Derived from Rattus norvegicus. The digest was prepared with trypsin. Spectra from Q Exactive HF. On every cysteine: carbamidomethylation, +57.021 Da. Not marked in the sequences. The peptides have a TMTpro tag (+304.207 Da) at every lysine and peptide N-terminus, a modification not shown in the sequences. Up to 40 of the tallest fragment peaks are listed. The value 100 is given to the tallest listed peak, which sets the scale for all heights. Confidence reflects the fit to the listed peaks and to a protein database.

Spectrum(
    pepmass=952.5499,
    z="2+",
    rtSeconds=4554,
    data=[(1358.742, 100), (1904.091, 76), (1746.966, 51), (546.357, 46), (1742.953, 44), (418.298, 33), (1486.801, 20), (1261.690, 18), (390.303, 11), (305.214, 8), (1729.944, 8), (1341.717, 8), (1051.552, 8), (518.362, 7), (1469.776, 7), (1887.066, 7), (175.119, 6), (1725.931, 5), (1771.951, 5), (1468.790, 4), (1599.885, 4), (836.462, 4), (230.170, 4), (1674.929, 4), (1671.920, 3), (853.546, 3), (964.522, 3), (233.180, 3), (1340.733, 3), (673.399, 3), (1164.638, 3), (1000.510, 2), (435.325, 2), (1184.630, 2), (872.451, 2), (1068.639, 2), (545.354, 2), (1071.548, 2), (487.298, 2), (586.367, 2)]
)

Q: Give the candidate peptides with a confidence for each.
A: LQPPLSQYSVQALR - 99%

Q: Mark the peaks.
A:
mz,ion
175.12,y1+
305.21,cleaved tag
390.30,a1+
418.30,b1+
487.30,y4+
518.36,a2+
546.36,b2+
586.37,y5+
673.40,y6+
836.46,y7+
853.55,b5+
964.52,y8+
1051.55,y9+
1068.64,b7+
1164.64,y10+
1261.69,y11+
1340.73,y12-H2O+
1341.72,y12-NH3+
1358.74,y12+
1468.79,y13-H2O+
1469.78,y13-NH3+
1486.80,y13+
1904.09,precursor+